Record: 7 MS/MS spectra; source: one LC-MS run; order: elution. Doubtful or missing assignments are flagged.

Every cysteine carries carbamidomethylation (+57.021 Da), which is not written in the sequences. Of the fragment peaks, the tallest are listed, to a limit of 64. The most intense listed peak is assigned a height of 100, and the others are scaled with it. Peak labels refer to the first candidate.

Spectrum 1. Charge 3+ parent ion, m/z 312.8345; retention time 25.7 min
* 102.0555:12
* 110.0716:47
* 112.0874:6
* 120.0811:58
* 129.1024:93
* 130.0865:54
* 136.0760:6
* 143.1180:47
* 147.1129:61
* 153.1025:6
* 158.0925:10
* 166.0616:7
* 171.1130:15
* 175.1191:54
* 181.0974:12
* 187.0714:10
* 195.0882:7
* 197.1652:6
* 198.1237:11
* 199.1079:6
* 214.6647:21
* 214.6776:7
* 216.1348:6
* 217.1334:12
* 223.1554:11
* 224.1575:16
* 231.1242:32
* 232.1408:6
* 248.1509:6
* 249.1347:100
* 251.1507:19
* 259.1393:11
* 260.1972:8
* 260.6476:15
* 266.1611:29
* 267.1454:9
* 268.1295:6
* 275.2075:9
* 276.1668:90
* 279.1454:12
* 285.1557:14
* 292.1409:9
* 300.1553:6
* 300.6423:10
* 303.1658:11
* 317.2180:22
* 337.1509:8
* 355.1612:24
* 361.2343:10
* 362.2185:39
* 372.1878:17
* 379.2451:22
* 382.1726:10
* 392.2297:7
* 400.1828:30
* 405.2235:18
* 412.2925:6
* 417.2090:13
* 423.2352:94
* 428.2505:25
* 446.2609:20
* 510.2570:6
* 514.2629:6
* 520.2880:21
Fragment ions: [(175.1191, "y1 +R"), (276.1668, "y2 +T"), (423.2352, "y3 +F"), (520.2880, "y4 +P"), (260.6476, "y4++"), (216.1348, "b2 +KS"), (303.1658, "b3 +S"), (417.2090, "b4 +N"), (514.2629, "b5 +P"), (158.0925, "y1-NH3"), (259.1393, "y2-NH3"), (405.2235, "y3-H2O"), (198.1237, "b2-H2O"), (199.1079, "b2-NH3"), (285.1557, "b3-H2O"), (400.1828, "b4-NH3"), (112.0874, "immonium R-NH3"), (120.0811, "immonium F")]
Rank 1: KSSNPFTR
P(correct): 99%

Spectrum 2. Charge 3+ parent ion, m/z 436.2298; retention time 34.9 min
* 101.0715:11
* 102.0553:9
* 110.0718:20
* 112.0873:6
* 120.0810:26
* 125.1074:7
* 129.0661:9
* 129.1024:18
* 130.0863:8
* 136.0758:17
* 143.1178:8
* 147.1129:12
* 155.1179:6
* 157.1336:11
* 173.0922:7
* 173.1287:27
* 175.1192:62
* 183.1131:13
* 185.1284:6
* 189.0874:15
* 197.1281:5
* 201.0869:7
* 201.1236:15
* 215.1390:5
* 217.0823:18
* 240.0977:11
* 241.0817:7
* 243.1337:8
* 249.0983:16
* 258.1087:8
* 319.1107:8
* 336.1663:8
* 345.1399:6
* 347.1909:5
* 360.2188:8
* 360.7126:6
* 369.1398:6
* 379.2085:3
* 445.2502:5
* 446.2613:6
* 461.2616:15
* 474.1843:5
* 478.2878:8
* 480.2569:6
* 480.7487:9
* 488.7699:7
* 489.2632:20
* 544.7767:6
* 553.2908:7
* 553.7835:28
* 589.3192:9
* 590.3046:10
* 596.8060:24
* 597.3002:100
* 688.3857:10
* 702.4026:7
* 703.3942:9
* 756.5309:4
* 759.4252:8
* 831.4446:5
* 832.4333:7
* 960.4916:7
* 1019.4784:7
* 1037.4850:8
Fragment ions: [(175.1192, "y1 +R"), (478.2878, "y3 +FR"), (360.7126, "y5++ +LQ[Deamidated]"), (489.2632, "y7++ +QE"), (553.7835, "y8++ +E"), (597.3002, "y9++ +S"), (201.1236, "b2 +LS"), (461.2616, "y3-NH3"), (589.3192, "y4-H2O"), (590.3046, "y4-NH3"), (703.3942, "y5-NH3"), (831.4446, "y6-H2O"), (832.4333, "y6-NH3"), (960.4916, "y7-NH3"), (480.2569, "y7-H2O++"), (480.7487, "y7-NH3++"), (544.7767, "y8-H2O++"), (183.1131, "b2-H2O"), (173.1287, "a2"), (189.0874, "int SE-CO"), (215.1390, "int EL-CO"), (217.0823, "int SE"), (240.0977, "int EQ-H2O"), (243.1337, "int EL"), (258.1087, "int EQ"), (345.1399, "int SEQ"), (474.1843, "int SEQE"), (101.0715, "immonium Q"), (102.0553, "immonium E"), (112.0873, "immonium R-NH3"), (120.0810, "immonium F")]
Rank 1: LSEQELQ[Deamidated]FRR
P(correct): 90%
Not ruled out: LSEQ[Deamidated]ELQFRR, probability 5%

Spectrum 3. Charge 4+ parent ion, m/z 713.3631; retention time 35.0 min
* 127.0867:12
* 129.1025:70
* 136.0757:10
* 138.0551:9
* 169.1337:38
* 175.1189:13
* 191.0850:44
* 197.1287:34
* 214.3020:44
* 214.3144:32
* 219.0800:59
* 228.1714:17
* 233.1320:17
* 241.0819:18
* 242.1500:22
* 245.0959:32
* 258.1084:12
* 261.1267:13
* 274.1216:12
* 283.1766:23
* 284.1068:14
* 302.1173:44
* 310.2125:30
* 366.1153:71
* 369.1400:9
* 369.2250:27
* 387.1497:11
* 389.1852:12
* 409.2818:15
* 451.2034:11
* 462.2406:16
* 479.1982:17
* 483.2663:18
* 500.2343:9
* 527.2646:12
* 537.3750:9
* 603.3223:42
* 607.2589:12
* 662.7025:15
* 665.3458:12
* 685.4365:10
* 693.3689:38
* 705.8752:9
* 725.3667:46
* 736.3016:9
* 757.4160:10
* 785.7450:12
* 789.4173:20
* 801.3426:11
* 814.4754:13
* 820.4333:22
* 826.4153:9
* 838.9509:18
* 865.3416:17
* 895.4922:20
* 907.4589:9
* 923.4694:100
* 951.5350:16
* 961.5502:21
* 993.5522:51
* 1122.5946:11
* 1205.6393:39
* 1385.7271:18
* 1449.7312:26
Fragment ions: [(175.1189, "y1 +R"), (369.2250, "y3 +PP"), (483.2663, "y4 +N"), (826.4153, "y7 +NTQ"), (923.4694, "y8 +P"), (462.2406, "y8++"), (1205.6393, "y11 +PGK"), (603.3223, "y11++"), (1449.7312, "y13 +PM[Oxidation]"), (725.3667, "y13++"), (789.4173, "y14++ +K"), (838.9509, "y15++ +V"), (895.4922, "y16++ +I"), (993.5522, "y18++ +PV"), (662.7025, "y18+++"), (1122.5946, "y20++ +EE"), (366.1153, "b3 +M[Dioxidation]AM"), (479.1982, "b4 +L"), (607.2589, "b5 +Q"), (736.3016, "b6 +E"), (865.3416, "b7 +E"), (1385.7271, "y13-CH4SO"), (693.3689, "y13-CH4SO++"), (757.4160, "y14-CH4SO++"), (961.5502, "y18-CH4SO++"), (451.2034, "a4"), (169.1337, "int PV-CO"), (197.1287, "int PV"), (228.1714, "int VK"), (242.1500, "int LQ"), (245.0959, "int PM[Oxidation]"), (258.1084, "int QE"), (283.1766, "int PGK"), (302.1173, "int M[Oxidation]PG"), (310.2125, "int PVI"), (369.1400, "int QEE-H2O"), (387.1497, "int QEE"), (409.2818, "int PVIV"), (500.2343, "int LQEE"), (527.2646, "int PM[Oxidation]PGK"), (537.3750, "int PVIVK")]
Rank 1: M[Dioxidation]AMLQEEPVIVKPM[Oxidation]PGKPNTQNPPR
P(correct): 50%
Not ruled out: MAM[Dioxidation]LQEEPVIVKPM[Oxidation]PGKPNTQNPPR, probability 35%

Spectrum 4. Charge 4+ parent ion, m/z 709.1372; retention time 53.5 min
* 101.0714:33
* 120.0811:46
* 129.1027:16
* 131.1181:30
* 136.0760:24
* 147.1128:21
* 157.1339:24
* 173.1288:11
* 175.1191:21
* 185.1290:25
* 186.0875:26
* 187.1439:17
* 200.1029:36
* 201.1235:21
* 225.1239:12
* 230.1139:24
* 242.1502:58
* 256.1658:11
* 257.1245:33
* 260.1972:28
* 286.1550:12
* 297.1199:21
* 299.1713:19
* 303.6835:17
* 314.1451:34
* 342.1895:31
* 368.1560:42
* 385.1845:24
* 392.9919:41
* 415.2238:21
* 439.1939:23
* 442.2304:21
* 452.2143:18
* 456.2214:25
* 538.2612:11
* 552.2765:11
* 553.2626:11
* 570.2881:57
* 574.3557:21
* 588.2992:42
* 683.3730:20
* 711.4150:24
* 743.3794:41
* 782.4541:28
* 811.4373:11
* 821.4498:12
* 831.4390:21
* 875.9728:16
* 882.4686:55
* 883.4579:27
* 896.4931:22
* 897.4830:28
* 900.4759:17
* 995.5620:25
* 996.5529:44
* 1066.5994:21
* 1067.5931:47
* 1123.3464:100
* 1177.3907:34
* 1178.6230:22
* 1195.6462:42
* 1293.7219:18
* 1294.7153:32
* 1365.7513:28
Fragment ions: [(147.1128, "y1 +K"), (260.1972, "y2 +L"), (187.1439, "y3++ +I"), (574.3557, "y5 +SN"), (711.4150, "y6 +H"), (782.4541, "y7 +A"), (897.4830, "y8 +N[Deamidated]"), (996.5529, "y9 +V"), (1067.5931, "y10 +A"), (1195.6462, "y11 +Q"), (1294.7153, "y12 +V"), (1365.7513, "y13 +A"), (683.3730, "y13++"), (230.1139, "b2 +QT"), (588.2992, "b6"), (900.4759, "b9 +LQA"), (129.1027, "y1-H2O"), (1178.6230, "y11-NH3"), (831.4390, "y16-NH3++"), (570.2881, "b6-H2O"), (811.4373, "b8-H2O"), (882.4686, "b9-H2O"), (883.4579, "b9-NH3"), (995.5620, "b10-H2O"), (1066.5994, "b11-H2O"), (101.0714, "a1"), (157.1339, "int AI-CO"), (173.1288, "int VT-CO"), (185.1290, "int AI"), (186.0875, "int NA"), (200.1029, "int QA"), (201.1235, "int VT"), (242.1502, "int LQ"), (256.1658, "int AIA"), (257.1245, "int NAA"), (299.1713, "int AVQ"), (314.1451, "int AQN"), (385.1845, "int AAQN")]
Rank 1: QTASVTLQAIAAQNAAVQAVN[Deamidated]AHSNILK
P(correct): 95%

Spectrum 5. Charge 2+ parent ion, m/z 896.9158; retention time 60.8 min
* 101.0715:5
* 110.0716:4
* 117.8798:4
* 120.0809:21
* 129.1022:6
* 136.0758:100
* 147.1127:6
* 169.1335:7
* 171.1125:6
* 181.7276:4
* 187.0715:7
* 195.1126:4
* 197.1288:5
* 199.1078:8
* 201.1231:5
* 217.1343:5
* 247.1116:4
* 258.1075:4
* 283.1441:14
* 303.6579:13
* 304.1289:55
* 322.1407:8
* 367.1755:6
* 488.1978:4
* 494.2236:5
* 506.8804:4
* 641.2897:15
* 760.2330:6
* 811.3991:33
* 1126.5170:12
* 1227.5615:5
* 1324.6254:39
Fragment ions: [(147.1127, "y1 +K"), (494.2236, "y3 +W[Dioxidation]E"), (641.2897, "y4 +F"), (811.3991, "y6 +GL"), (1126.5170, "y8 +WE"), (1227.5615, "y9 +T"), (1324.6254, "y10 +P"), (322.1407, "b3 +GTY"), (129.1022, "y1-H2O"), (304.1289, "b3-H2O"), (171.1125, "int GL"), (187.0715, "int EG"), (199.1078, "int PT"), (120.0809, "immonium F"), (136.0758, "immonium Y")]
Rank 1: GTYFPTWEGLFW[Dioxidation]EK
P(correct): 90%

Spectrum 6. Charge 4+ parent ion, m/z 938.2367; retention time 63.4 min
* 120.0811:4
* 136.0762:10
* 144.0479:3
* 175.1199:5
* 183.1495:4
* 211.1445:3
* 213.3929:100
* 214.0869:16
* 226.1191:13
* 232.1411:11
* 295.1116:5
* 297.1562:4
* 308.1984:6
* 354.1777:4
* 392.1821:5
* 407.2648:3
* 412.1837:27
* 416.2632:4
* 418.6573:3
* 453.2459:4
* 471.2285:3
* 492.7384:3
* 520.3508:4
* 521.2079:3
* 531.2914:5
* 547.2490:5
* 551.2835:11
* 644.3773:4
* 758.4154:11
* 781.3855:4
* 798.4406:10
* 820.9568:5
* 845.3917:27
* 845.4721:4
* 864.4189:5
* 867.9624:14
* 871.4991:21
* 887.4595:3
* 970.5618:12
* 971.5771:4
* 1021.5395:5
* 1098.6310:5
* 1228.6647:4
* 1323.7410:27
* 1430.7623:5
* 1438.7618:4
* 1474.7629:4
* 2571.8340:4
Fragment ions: [(175.1199, "y1 +R"), (416.2632, "y3 +QI"), (531.2914, "y4 +D"), (644.3773, "y5 +I"), (758.4154, "y6 +N"), (871.4991, "y7 +I"), (970.5618, "y8 +V"), (1098.6310, "y9 +Q"), (1323.7410, "y11 +PQ"), (1438.7618, "y12 +D"), (867.9624, "y16++"), (295.1116, "b2 +FM[Oxidation]"), (521.2079, "b4 +PE"), (845.3917, "b7 +PNL"), (781.3855, "b7-CH4SO"), (226.1191, "int PAG"), (297.1562, "int PAGA"), (308.1984, "int LPP"), (354.1777, "int PQQ"), (392.1821, "int LYD"), (407.2648, "int PPLV"), (412.1837, "int ADPQ"), (453.2459, "int PQQV"), (520.3508, "int PPLVL"), (551.2835, "int PEPNL"), (120.0811, "immonium F"), (136.0762, "immonium Y")]
Rank 1: FM[Oxidation]PEPNLPPLVLYDATSLPAGADPQQVINIDQIR via the M+1 peak
P(correct): 90%

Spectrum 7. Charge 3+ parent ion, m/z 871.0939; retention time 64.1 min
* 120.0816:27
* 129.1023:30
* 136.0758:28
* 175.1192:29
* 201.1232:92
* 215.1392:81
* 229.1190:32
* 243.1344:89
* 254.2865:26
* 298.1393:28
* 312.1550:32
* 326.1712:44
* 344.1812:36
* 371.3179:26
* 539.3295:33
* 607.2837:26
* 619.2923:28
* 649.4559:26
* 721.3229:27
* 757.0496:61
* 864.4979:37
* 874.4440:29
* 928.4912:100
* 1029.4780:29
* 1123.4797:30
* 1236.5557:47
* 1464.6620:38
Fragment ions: [(175.1192, "y1 +R"), (619.2923, "y5"), (1123.4797, "y10"), (1236.5557, "y11 +L"), (1464.6620, "y13 +EV"), (243.1344, "b2 +IE"), (344.1812, "b3 +T"), (326.1712, "b3-H2O"), (215.1392, "a2"), (201.1232, "int TV"), (229.1190, "int EV"), (298.1393, "int PAE"), (721.3229, "int PAEFFE"), (120.0816, "immonium F"), (136.0758, "immonium Y")]
Rank 1: IETVLPAEFFEVLSSSQN[Deamidated]GSYHR
P(correct): 85%

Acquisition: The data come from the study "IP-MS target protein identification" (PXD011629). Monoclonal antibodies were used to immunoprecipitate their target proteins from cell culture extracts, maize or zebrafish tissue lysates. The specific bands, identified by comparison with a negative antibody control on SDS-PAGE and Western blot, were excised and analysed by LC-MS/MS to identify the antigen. Digested with trypsin. These are HCD spectra.